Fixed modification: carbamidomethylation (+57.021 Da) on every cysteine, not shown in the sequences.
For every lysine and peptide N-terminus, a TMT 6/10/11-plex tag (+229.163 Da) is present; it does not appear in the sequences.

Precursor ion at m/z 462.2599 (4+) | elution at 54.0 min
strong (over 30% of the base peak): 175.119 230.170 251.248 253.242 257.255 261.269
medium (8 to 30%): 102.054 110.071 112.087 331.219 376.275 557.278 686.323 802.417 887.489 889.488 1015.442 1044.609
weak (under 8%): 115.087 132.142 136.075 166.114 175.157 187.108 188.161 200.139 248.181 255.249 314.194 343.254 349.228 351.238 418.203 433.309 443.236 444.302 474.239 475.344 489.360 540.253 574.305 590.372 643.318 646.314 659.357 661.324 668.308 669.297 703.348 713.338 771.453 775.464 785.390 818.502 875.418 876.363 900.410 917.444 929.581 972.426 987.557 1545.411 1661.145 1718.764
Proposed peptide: KNLDDVENERR - 0.99
PTMs: only the fixed ones
Precursor error: -0.3 ppm
Explained intensity: 31%
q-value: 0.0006
Source protein: Rootletin (MGAL_10B030738, A0A8B6DTX0)
Position in protein: 593-603
Taxon: Mytilus galloprovincialis
Neutral mass: 1845.010 Da
Order not fixed by the main ion series: K1-N2, L3-D4, N8-E9
Assignments:
ion	m/z
y1	175.119
y2	331.219
y2^2	166.114
y4	574.305
y5	703.348
y6	802.417
y7	917.444
b2^2	351.238
b4	929.581
b5	1044.609
y2-NH3	314.194
y3-NH3	443.236
y4-NH3	557.278
y5-NH3	686.323
y6-NH3	785.390
y7-NH3	900.410
y8-NH3	1015.442
imm(E)	102.054
imm(R-NH3)	112.087
whole tag	230.170

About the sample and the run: The sample originates from Mytilus galloprovincialis. Conditions of this sample: run type: fraction series; material: gills; mixed conditions: control, solvent control (acetone) and TDCPP 10 µg/L at 7 and 28 days; extract: high pH reversed-phase peptide fraction; fraction: fraction 3. The digestion used trypsin. Which instrument? LTQ Orbitrap Elite.